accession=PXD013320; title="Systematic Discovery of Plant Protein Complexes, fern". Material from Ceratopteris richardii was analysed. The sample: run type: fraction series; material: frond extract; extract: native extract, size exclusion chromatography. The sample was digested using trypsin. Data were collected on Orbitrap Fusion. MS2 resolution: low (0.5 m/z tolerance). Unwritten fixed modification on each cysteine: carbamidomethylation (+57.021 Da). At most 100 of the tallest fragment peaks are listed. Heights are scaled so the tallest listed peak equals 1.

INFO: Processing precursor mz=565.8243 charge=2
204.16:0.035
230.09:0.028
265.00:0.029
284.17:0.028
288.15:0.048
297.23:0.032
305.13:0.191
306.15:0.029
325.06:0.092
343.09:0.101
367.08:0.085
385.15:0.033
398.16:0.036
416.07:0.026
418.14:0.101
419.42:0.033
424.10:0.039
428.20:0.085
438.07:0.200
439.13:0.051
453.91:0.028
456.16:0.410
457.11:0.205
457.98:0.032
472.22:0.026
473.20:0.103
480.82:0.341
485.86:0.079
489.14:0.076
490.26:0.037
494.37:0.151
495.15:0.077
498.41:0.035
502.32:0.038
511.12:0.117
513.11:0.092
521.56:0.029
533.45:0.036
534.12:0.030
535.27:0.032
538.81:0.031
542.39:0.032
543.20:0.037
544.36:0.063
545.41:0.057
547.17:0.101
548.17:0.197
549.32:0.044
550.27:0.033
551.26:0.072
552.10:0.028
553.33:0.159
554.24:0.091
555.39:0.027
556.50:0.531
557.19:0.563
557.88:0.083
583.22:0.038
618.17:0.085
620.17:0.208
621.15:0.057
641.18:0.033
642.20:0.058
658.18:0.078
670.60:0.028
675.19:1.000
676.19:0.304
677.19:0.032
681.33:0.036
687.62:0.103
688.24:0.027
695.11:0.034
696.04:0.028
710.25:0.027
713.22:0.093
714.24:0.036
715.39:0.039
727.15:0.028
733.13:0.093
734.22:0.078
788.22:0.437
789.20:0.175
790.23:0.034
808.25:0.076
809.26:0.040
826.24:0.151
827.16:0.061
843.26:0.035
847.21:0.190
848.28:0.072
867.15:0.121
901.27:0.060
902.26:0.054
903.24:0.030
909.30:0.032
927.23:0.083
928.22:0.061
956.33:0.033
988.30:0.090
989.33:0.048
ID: GIINIM[Oxidation]GQLR
Probability: 90%
Elemental formula: C48H87N15O14S | Mass error: +5.6 ppm | Matched intensity: 27% | Bonds covered: 8 of 9 | Taxon: Ceratopteris richardii | Neutral mass: 1129.634 Da | Residues the ladder does not order: G1-I2
Peaks accounted for:
288.15	y2
416.07	y3
473.20	y4
620.17	y5
733.13	y6
367.08	y6++
847.21	y7
480.82	y8++
284.17	b3
511.12	b5
658.18	b6
843.26	b8
956.33	b9
456.16	y4-NH3
641.18	b6-NH3
826.24	b8-NH3
556.50	parent-H2O++
621.15	y5 isotope
827.16	b8-NH3 isotope
848.28	y7 isotope